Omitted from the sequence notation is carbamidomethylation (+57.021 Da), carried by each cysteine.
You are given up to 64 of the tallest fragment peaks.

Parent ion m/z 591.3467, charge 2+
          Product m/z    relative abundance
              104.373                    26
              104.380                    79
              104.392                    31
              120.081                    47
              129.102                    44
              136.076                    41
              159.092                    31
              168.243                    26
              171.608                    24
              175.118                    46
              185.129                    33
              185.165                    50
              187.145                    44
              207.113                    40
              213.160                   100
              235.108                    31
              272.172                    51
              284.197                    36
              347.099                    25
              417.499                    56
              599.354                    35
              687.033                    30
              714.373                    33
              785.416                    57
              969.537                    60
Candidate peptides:
1. VLALADDVLPR	very strong
Precursor error: -2.3 ppm | Share of listed intensity explained: 47% | Bond coverage: 7 of 10 | Precursor neutral mass: 1180.679 Da
Assignments: y1 (175.118); y2 (272.172); y5 (599.354); y6 (714.373); y7 (785.416); y9 (969.537); b2 (213.160); b3 (284.197); a2 (185.165); internal LA (185.129)

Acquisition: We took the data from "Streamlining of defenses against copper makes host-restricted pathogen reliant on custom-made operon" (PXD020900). The sample originates from Bordetella bronchiseptica. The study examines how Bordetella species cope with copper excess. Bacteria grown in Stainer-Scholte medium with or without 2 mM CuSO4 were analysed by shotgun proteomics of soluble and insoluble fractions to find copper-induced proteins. Conditions of this sample: material: cells; medium: Stainer-Scholte medium. Protease used: trypsin. The instrument used was Q Exactive.